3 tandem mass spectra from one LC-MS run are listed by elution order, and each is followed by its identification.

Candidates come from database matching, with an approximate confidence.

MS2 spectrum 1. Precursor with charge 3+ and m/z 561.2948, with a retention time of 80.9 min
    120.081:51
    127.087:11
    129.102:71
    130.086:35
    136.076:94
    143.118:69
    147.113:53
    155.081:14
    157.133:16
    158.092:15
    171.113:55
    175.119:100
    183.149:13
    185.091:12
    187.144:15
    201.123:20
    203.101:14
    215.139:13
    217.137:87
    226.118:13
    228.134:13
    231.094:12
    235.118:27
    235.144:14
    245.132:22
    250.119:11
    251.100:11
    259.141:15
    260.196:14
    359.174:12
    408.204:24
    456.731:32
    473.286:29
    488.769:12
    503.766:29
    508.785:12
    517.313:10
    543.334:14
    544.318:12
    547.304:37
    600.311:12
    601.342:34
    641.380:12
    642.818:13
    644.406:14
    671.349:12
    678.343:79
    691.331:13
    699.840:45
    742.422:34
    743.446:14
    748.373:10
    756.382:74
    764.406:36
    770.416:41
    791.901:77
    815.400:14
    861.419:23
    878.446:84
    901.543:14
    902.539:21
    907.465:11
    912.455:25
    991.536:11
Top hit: VALNSREPHMC[Carbamidomethyl]LVR
Probability: 99%
Also possible: none
Precursor mass error: +4.4 ppm
Order not fixed by the main ion series: S5-E7, C11-V13
Fragment annotation:
| m/z | ion |
|---|---|
| 143.118 | a2 |
| 158.092 | y1-NH3 |
| 171.113 | b2 |
| 175.119 | y1 |
| 408.204 | y6 2+ |
| 456.731 | y7 2+ |
| 547.304 | y4 |
| 642.818 | y10 2+ |
| 678.343 | y5 |
| 691.331 | y11-NH3 2+ |
| 699.840 | y11 2+ |
| 742.422 | a7 |
| 756.382 | y12 2+ |
| 770.416 | b7 |
| 791.901 | y13 2+ |
| 815.400 | y6 |
| 912.455 | y7 |

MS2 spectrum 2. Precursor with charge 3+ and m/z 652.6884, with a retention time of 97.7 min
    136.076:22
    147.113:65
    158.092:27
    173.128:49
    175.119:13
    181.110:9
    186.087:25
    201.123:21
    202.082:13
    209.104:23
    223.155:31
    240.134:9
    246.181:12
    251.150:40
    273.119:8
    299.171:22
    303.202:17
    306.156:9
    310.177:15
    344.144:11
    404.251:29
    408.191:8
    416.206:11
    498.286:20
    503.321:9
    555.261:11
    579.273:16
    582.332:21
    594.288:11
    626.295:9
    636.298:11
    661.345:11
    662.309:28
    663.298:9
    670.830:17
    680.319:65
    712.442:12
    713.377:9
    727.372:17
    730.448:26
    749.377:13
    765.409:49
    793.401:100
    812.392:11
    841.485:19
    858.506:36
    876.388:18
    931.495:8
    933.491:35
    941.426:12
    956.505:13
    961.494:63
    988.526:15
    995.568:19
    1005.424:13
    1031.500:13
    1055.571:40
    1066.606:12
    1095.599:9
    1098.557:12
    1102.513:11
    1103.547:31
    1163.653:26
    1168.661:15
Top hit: RC[Carbamidomethyl]VYTIPAHQNLVTGVK
Probability: 99%
Also possible: none
Precursor mass error: +1.2 ppm
Order not fixed by the main ion series: R1-V3
Fragment annotation:
| m/z | ion |
|---|---|
| 136.076 | immonium Y |
| 147.113 | y1 |
| 173.128 | internal VT-CO |
| 181.110 | internal AH-CO |
| 201.123 | internal VT |
| 209.104 | internal AH |
| 246.181 | y2 |
| 303.202 | y3 |
| 306.156 | internal PAH |
| 404.251 | y4 |
| 416.206 | b3 |
| 498.286 | y9 2+ |
| 503.321 | y5 |
| 579.273 | b4 |
| 582.332 | y11 2+ |
| 661.345 | internal PAHQNL |
| 662.309 | b5-H2O |
| 663.298 | b5-NH3 |
| 670.830 | b11 2+ |
| 680.319 | b5 |
| 712.442 | y7-H2O |
| 727.372 | b12 2+ |
| 730.448 | y7 |
| 765.409 | a6 |
| 793.401 | b6 |
| 841.485 | y8-NH3 |
| 858.506 | y8 |
| 961.494 | b8 |
| 995.568 | y9 |
| 1066.606 | y10 |
| 1098.557 | b9 |
| 1163.653 | y11 |

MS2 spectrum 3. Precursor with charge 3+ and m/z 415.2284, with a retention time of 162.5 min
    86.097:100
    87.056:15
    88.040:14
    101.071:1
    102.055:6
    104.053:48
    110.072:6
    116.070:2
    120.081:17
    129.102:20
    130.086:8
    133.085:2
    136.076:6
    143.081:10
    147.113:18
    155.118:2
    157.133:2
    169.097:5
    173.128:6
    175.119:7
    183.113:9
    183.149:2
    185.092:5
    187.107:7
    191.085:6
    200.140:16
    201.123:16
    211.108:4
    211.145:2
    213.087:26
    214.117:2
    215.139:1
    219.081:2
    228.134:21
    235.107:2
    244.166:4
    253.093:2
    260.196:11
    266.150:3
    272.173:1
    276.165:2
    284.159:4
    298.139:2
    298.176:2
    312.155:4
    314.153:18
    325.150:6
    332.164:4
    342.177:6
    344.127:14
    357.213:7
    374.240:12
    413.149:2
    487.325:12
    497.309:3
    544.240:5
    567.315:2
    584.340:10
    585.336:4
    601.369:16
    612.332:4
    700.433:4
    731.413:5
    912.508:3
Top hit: ISMPDVNLNLK
Probability: 99%
Also possible: none
Precursor mass error: -0.7 ppm
Order not fixed by the main ion series: I1-S2, P4-D5
Fragment annotation:
| m/z | ion |
|---|---|
| 86.097 | immonium L/I |
| 87.056 | immonium N |
| 88.040 | immonium D |
| 104.053 | immonium M |
| 129.102 | y1-H2O |
| 130.086 | y1-NH3 |
| 147.113 | y1 |
| 173.128 | a2 |
| 183.113 | b2-H2O |
| 185.092 | internal PD-CO |
| 191.085 | internal SM-CO |
| 200.140 | internal NL-CO |
| 201.123 | b2 |
| 213.087 | internal PD |
| 214.117 | internal VN |
| 219.081 | internal SM |
| 228.134 | internal NL |
| 244.166 | y4 2+ |
| 260.196 | y2 |
| 312.155 | internal PDV |
| 314.153 | b3-H2O |
| 332.164 | b3 |
| 342.177 | internal NLN |
| 344.127 | internal MPD |
| 357.213 | y3-NH3 |
| 374.240 | y3 |
| 487.325 | y4 |
| 544.240 | b5 |
| 584.340 | y5-NH3 |
| 601.369 | y5 |
| 700.433 | y6 |
| 912.508 | y8 |

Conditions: In terms of species, the sample is from Homo sapiens. The sample: material: cell line; strain: JHOS2. Proteolysis: trypsin. Spectra were acquired by HCD fragmentation.